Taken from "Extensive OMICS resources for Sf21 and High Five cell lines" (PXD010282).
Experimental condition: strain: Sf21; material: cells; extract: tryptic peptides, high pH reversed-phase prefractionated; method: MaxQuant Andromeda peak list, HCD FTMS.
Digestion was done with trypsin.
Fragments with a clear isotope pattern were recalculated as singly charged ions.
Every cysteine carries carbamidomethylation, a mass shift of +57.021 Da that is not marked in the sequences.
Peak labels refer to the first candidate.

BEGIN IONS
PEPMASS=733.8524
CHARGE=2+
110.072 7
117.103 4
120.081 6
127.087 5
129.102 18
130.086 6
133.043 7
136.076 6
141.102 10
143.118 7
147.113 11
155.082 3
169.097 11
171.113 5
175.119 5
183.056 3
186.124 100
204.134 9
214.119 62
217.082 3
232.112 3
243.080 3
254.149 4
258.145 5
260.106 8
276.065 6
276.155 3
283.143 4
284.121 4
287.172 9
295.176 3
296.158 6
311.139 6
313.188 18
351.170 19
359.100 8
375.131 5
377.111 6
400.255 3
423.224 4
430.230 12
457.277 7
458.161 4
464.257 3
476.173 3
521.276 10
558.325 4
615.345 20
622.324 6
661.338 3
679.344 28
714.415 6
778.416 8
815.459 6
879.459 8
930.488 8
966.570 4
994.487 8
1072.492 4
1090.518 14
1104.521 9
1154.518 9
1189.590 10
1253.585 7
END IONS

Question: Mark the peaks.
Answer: [(147.113, "y1"), (204.134, "y2"), (351.170, "y3"), (464.257, "y4"), (521.276, "y5"), (622.324, "y6"), (679.344, "y7"), (778.416, "y8"), (879.459, "y9"), (994.487, "y10"), (1154.518, "y11"), (1253.585, "y12"), (214.119, "b2"), (313.188, "b3"), (129.102, "y1-H2O"), (130.086, "y1-NH3"), (287.172, "y3-CH4SO"), (400.255, "y4-CH4SO"), (457.277, "y5-CH4SO"), (558.325, "y6-CH4SO"), (615.345, "y7-CH4SO"), (661.338, "y7-H2O"), (714.415, "y8-CH4SO"), (815.459, "y9-CH4SO"), (930.488, "y10-CH4SO"), (1090.518, "y11-CH4SO"), (1189.590, "y12-CH4SO"), (295.176, "b3-H2O"), (296.158, "b3-NH3"), (186.124, "a2"), (143.118, "internal GI-CO"), (171.113, "internal GI"), (217.082, "internal DT"), (232.112, "internal VC-CO"), (258.145, "internal TVG"), (260.106, "internal VC"), (276.065, "internal CD"), (359.100, "internal CDT-H2O"), (375.131, "internal VCD"), (377.111, "internal CDT"), (133.043, "Imm-C(cam)")]

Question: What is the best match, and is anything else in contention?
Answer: NVVCDTVGTGIM(ox)GK
Estimated confidence: 0.99
Could also be: none found